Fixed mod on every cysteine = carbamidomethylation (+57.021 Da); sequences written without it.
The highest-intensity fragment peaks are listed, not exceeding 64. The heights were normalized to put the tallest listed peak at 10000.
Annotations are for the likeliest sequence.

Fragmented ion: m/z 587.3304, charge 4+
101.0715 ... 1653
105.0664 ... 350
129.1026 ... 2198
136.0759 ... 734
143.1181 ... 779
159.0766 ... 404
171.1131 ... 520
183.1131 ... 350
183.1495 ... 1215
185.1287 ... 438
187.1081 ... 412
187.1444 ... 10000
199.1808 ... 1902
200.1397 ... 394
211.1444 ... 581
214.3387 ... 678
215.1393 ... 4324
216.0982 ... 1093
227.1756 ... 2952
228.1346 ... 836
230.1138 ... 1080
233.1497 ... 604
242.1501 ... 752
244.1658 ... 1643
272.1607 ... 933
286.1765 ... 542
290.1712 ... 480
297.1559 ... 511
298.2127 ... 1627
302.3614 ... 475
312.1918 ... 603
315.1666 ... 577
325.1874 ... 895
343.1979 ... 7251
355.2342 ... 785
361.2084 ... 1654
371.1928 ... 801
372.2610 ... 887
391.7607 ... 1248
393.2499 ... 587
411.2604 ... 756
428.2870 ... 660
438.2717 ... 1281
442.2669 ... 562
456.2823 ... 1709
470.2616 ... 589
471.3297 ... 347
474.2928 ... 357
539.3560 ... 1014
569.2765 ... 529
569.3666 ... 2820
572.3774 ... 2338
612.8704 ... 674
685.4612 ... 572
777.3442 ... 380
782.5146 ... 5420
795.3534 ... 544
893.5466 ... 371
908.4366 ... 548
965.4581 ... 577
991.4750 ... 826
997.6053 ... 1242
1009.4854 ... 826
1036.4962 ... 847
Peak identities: Q immonium (101.0715); y1-H2O (129.1026); Y immonium (136.0759); IG-CO internal (143.1181); IG internal (171.1131); PI-CO internal (183.1495); LA internal (185.1287); VS internal (187.1081); a2 (187.1444); PI internal (211.1444); b2 (215.1393); SQ internal (216.0982); GAV internal (228.1346); IGA internal (242.1501); y2 (244.1658); TIG internal (272.1607); b3 (286.1765); VSQ-H2O internal (297.1559); PIT internal (312.1918); VSQ internal (315.1666); TIGA internal (343.1979); y3-NH3 (355.2342); y3 (372.2610); y7²⁺ (391.7607); PITV internal (411.2604); y4 (471.3297); PITVK internal (539.3560); y5 (572.3774); y12²⁺ (612.8704); y6 (685.4612); y7 (782.5146); y8-NH3 (893.5466); b8 (908.4366); b9-H2O (991.4750); y9 (997.6053); b9 (1009.4854)
Ranking:
- TLATDKDYTIGAVSQPITVKPK - 0.99
Modified residues: none; Elemental formula: C105H176N26O34; Monoisotopic mass: 2345.2842 Da; Error: +3.5 ppm; Share of listed intensity explained: 68%; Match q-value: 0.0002

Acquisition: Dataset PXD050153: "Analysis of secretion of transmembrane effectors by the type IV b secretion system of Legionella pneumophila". Sample origin: Legionella pneumophila. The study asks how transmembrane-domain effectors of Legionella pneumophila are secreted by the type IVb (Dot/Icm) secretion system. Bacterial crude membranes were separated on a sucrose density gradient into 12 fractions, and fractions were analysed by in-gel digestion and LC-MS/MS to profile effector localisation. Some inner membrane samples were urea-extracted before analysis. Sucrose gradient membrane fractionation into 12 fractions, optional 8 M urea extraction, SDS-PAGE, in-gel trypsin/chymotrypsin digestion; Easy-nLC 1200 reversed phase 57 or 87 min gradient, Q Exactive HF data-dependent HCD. The sample was digested using trypsin. Method used for fragmentation: HCD.